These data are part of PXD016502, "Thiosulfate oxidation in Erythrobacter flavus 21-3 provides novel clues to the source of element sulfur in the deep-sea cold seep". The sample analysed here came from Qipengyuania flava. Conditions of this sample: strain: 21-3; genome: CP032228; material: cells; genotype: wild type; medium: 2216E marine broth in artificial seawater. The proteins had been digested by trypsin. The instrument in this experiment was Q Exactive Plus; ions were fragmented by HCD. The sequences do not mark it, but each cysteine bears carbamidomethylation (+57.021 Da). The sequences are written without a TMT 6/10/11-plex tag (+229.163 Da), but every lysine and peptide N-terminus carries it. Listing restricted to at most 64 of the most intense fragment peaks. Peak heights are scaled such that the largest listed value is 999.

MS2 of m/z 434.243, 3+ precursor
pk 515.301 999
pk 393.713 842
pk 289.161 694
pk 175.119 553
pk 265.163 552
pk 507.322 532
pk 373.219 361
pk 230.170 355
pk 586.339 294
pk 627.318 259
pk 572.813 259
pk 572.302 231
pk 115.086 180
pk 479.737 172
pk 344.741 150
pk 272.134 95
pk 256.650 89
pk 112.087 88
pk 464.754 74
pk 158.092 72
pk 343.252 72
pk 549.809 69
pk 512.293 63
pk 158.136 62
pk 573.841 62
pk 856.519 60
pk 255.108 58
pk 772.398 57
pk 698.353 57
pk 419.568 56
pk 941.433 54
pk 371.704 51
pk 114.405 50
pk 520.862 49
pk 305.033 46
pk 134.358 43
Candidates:
* LGDAADRPTR (confidence 99%)
Mods: only the fixed ones
Formula: C51[13C]4H94N17[15N]O18
Monoisotopic mass: 1299.7098 Da
Protein: Energy-dependent translational throttle protein EttA (chvD, A0A222EZG8)
Protein positions: 540-549
Organism: Qipengyuania flava
Peak identities:
b3	515.301
y7^2+	393.713
y1	175.119
y4^2+	265.163
y3	373.219
whole tag	230.170
b4	586.339
y5-NH3	627.318
y9^2+	479.737
int DR	272.134
y4-NH3^2+	256.650
imm. R-NH3	112.087
b7^2+	464.754
y1-NH3	158.092
b1	343.252
y4-NH3	512.293
b6	772.398
y6-NH3	698.353
y9-NH3	941.433